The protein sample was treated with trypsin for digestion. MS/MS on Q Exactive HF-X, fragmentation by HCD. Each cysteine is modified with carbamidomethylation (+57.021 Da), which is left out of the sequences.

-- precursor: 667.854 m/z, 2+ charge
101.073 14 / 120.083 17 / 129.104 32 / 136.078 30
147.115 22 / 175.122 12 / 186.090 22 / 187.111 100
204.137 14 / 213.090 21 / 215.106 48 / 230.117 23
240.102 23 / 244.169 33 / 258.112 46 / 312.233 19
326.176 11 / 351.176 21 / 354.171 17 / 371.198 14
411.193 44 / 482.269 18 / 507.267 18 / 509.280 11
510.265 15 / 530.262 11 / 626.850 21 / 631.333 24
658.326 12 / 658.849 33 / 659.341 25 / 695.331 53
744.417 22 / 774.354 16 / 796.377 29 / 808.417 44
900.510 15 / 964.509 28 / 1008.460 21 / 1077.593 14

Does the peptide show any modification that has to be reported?
Yes, the peptide has oxidation on M11.

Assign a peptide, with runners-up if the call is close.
{"QEIGVIGMGVM[Oxidation]GK": 0.99}

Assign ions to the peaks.
101.073: a1+, 129.104: y1-H2O+, 147.115: y1+, 187.111: y2-NH3+, 204.137: y2+, 230.117: a2+, 240.102: b2-H2O+, 258.112: b2+, 351.176: y3+, 354.171: b3-NH3+, 371.198: b3+, 411.193: b4-NH3+, 507.267: y5+, 509.280: b5-H2O+, 510.265: b5-NH3+, 631.333: y7-CH4SO+, 658.849: parent-H2O++, 659.341: parent-NH3++, 695.331: y7+, 744.417: y8-CH4SO+, 808.417: y8+, 900.510: y10-CH4SO+, 964.509: y10+, 1077.593: y11+